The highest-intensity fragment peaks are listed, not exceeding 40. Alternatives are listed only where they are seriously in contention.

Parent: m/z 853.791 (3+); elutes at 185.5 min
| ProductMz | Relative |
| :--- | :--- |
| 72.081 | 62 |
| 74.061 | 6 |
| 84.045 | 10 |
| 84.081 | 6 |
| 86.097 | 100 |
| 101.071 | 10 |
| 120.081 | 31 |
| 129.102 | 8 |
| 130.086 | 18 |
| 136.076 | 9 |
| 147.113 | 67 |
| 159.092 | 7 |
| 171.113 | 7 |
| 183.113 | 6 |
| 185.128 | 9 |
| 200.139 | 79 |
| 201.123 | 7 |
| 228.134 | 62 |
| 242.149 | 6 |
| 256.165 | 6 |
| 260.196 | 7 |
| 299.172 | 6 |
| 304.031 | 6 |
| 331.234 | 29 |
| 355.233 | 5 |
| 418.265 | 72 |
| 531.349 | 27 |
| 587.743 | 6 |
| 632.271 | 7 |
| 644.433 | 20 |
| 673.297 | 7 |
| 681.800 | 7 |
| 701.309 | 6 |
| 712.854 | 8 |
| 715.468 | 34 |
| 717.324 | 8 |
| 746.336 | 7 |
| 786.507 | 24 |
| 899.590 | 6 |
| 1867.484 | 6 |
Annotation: 147.113: y1 +K, 74.061: y1²⁺, 260.196: y2 +I, 331.234: y3 +A, 418.265: y4 +S, 531.349: y5 +L, 644.433: y6 +L, 715.468: y7 +A, 786.507: y8 +A, 899.590: y9 +L, 228.134: b2 +NI, 129.102: y1-H2O, 130.086: y1-NH3, 201.123: y4-NH3²⁺, 200.139: a2, 171.113: AV internal, 185.128: AL internal, 242.149: IQ internal, 256.165: ALA internal, 299.172: IQG internal, 355.233: AVAL internal, 72.081: immonium V, 84.045: immonium Q-NH3, 84.081: immonium K-NH3, 86.097: immonium L/I, 101.071: immonium Q, 120.081: immonium F
Potential peptides:
* NIPM[Oxidation]FNDDIQGTGAVALAALLSAIK, 90%
Matched intensity: 89%; Bond coverage: 10 of 24; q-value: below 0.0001; Protein match: Malic enzyme (CNAG_06638, J9VNX0); Position in protein: 313-337; Measured neutral mass: 2558.351 Da; Residues whose order the peaks leave open: N1-I2, P3-A16

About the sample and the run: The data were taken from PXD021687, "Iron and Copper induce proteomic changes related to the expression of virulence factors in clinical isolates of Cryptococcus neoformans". The sample derives from Cryptococcus neoformans VNI. Sample details: strain: clinical isolate 2807 (VNI); material: cytoplasmic protein extract of yeast cells; medium: minimal medium. Proteins were digested with trypsin. MS used: Q Exactive HF.